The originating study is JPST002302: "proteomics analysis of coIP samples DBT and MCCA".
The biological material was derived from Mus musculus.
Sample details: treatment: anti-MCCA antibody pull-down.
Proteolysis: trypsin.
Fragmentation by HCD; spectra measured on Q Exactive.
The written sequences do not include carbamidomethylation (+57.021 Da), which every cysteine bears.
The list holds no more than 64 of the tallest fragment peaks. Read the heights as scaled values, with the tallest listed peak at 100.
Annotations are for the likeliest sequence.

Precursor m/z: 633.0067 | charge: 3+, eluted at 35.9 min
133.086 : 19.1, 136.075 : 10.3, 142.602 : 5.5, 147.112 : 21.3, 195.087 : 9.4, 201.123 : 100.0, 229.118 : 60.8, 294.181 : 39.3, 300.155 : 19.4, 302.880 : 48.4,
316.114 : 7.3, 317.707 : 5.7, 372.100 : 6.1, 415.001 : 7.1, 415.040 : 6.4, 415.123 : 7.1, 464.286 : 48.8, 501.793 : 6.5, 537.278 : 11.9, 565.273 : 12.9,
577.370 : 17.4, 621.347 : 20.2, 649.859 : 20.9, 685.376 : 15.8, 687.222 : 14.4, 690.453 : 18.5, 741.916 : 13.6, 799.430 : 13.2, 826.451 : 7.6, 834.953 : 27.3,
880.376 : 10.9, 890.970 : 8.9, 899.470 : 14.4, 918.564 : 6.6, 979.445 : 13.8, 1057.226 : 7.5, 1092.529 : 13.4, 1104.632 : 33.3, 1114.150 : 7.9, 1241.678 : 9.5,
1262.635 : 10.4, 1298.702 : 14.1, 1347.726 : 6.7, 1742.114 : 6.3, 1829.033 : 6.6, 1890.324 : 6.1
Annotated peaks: {"y1": 147.11, "internal GH": 195.09, "a2": 201.12, "b2": 229.12, "y2": 294.18, "b3": 300.16, "internal EAD": 316.11, "y4": 464.29, "y5": 577.37, "y11^2+": 621.35, "y12^2+": 649.86, "y13^2+": 685.38, "y6": 690.45, "y14^2+": 741.92, "y15^2+": 799.43, "y16^2+": 834.95, "y17^2+": 899.47, "y8": 918.56, "b10": 979.45, "y10": 1104.63, "y11": 1241.68, "y12": 1298.70}
Candidate: VEADLAGHGQ[+0.9840]EVLIGLFK
ID confidence: confident
Molecular formula: C86H137N21O27
Explained intensity: 68%
Backbone bonds with an ion: 14 of 17
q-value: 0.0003
Observed mass: 1895.998 Da
Order taken from the database: G9-Q10, E11-V12, G15-L16